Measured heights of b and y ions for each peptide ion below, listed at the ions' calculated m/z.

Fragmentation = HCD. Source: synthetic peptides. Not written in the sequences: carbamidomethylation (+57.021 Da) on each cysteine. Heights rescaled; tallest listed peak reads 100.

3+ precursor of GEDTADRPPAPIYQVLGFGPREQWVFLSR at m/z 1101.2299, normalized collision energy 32
175.119	64	y1+
187.071	7	b2+
262.151	16	y2+
302.098	12	b3+
375.235	7	y3+
403.146	18	b4+
474.183	9	b5+
505.731	4	b10++
522.303	17	y4+
554.257	12	b11++
589.210	7	b6+
610.799	10	b12++
621.372	8	y5+
659.357	10	y10++
687.867	12	y11++
692.331	13	b13++
745.311	100	b7+
756.360	21	b14++
761.402	6	y12++
789.912	6	y13++
805.894	15	b15++
807.451	10	y6+
846.454	7	y14++
862.436	4	b16++
935.510	16	y7+
960.018	6	y16++
1010.454	23	b10+
1041.518	5	b20++
1064.552	11	y8+
1146.618	13	y19++
1184.090	6	b22++
1220.591	15	b12+
1230.663	13	y21++
1279.189	60	y22++
1383.654	7	b13+
1390.693	5	b25++
1511.713	5	b14+
1521.796	8	y12+

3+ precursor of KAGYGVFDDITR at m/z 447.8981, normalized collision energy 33
175.119	19	y1+
200.139	1	b2+
257.161	5	b3+
276.167	32	y2+
383.690	4	y6++
389.251	47	y3+
420.224	13	b4+
477.246	36	b5+
504.278	72	y4+
576.314	61	b6+
619.305	100	y5+
723.382	4	b7+
766.373	42	y6+
838.409	2	b8+
865.441	1	y7+
953.436	4	b9+

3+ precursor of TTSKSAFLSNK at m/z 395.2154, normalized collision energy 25
147.113	21	y1+
203.103	29	b2+
231.140	9	y4++
261.156	10	y2+
348.188	70	y3+
461.272	53	y4+
491.272	100	y9++
541.796	69	y10++
576.299	11	b6+
608.340	13	y5+
679.377	9	y6+
723.367	16	b7+
766.409	42	y7+

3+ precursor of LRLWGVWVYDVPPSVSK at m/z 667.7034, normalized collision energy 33
147.113	5	y1+
234.145	1	y2+
270.192	1	b2+
307.679	9	y6++
420.245	1	y4+
456.266	8	b7++
505.800	2	b8++
517.298	14	y5+
569.356	2	b4+
614.351	100	y6+
626.377	6	b5+
713.419	16	y7+
725.446	32	b6+
828.446	16	y8+
911.525	41	b7+
991.509	21	y9+
1010.593	17	b8+
1090.578	4	y10+
1288.684	14	b10+
1387.752	1	b11+

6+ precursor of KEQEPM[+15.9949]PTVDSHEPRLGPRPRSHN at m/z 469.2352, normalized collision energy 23
133.061	18	y1+
306.653	41	b5++
380.171	18	b6++
386.203	15	b3+
429.578	70	y11+++
515.246	100	b4+
518.278	7	y13+++
547.289	16	y14+++
585.631	24	y15+++
612.299	21	b5+
618.654	38	y16+++
652.337	35	y17+++
684.688	14	y18+++
759.334	5	b6+

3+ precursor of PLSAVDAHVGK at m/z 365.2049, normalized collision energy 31
147.113	15	y1+
204.134	45	y2+
211.144	44	b2+
220.634	34	y4++
256.153	46	y5++
298.176	24	b3+
303.203	56	y3+
313.666	8	y6++
363.201	36	y7++
369.213	29	b4+
396.206	9	b8++
398.719	15	y8++
440.262	39	y4+
442.235	15	y9++
445.740	1	b9++
468.282	6	b5+
474.251	1	b10++
498.777	2	y10++
511.299	45	y5+
583.309	9	b6+
626.326	100	y6+
654.346	2	b7+
725.394	53	y7+
791.405	1	b8+
796.431	23	y8+
883.463	26	y9+